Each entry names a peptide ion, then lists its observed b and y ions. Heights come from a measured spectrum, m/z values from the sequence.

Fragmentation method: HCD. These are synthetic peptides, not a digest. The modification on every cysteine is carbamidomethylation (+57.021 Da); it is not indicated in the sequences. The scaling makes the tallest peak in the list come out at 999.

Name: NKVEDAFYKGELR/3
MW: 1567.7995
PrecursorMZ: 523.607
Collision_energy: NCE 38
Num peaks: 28
175.119 239 y1
243.145 152 b2
288.203 652 y2
293.645 3 b5++
301.685 115 y5++
329.164 3 b6++
342.214 102 b3
383.216 107 y6++
417.246 50 y3
456.751 97 y7++
471.256 26 b4
474.267 999 y4
492.269 181 y8++
549.783 102 y9++
602.362 588 y5
614.304 164 y10++
641.309 6 b11++
657.320 46 b6
663.838 125 y11++
727.886 16 y12++
765.425 399 y6
804.389 22 b7
912.494 148 y7
967.452 7 b8
983.531 75 y8
1098.558 110 y9
1227.600 57 y10
1326.669 4 y11

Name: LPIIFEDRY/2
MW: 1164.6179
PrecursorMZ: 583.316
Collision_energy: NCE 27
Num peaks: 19
182.081 40 y1
211.144 367 b2
324.228 324 b3
338.182 42 y2
365.164 6 y5++
421.706 5 y6++
437.312 137 b4
453.209 79 y3
478.248 32 y7++
492.779 26 b8++
526.774 999 y8++
582.252 153 y4
584.381 34 b5
713.423 26 b6
729.320 638 y5
828.450 13 b7
842.404 580 y6
955.488 356 y7
1052.541 120 y8

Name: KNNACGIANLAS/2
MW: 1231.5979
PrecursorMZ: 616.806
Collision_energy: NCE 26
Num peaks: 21
106.050 40 y1
177.087 182 y2
243.145 14 b2
290.171 40 y3
357.188 21 b3
379.684 63 b7++
404.214 28 y4
415.203 97 b8++
428.225 78 b4
472.224 442 b9++
475.251 39 y5
528.766 999 b10++
564.285 106 b11++
588.256 141 b5
645.277 53 b6
758.361 393 b7
805.387 20 y8
829.398 303 b8
943.441 960 b9
1056.526 351 b10
1127.563 16 b11

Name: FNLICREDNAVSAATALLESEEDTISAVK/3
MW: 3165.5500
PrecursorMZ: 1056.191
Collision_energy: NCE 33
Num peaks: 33
147.113 446 y1
246.181 266 y2
262.119 352 b2
317.218 259 y3
375.203 241 b3
404.250 999 y4
488.287 80 b4
517.334 226 y5
581.769 114 b9++
617.288 563 b10++
618.382 253 y6
666.822 203 b11++
710.338 290 b12++
733.409 342 y7
745.856 157 b13++
831.899 190 b15++
862.452 403 y8
867.417 149 b16++
933.461 103 b7
991.494 338 y9
1048.488 144 b8
1078.526 872 y10
1162.531 138 b9
1207.569 863 y11
1233.568 314 b10
1320.653 648 y12
1332.636 664 b11
1419.669 146 b12
1433.737 364 y13
1490.706 152 b13
1504.774 102 y14
1561.743 106 b14
1605.822 124 y15

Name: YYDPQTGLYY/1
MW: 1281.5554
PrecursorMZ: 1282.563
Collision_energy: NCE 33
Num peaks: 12
345.145 511 y2
442.161 787 b3
539.214 110 b4
616.298 186 y5
667.272 272 b5
744.356 52 y6
768.320 325 b6
825.341 542 b7
841.409 996 y7
938.425 999 b8
956.436 40 y8
1101.489 161 b9

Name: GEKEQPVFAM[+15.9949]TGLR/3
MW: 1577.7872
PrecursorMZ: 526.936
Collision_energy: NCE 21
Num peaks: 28
175.119 8 y1
187.071 29 b2
286.637 17 b5++
288.203 5 y2
297.157 33 y5++
332.676 87 y6++
335.164 309 b6++
345.224 69 y3
384.698 351 b7++
406.210 270 y7++
446.272 129 y4
458.232 117 b8++
493.751 72 b9++
504.271 188 y9++
567.268 47 b10++
572.267 331 b5
593.308 215 y5
617.792 18 b11++
664.345 323 y6
669.320 33 b6
696.869 48 y12++
702.845 6 b13++
768.389 225 b7
811.413 999 y7
910.482 23 y8
915.457 51 b8
986.494 17 b9
1007.534 6 y9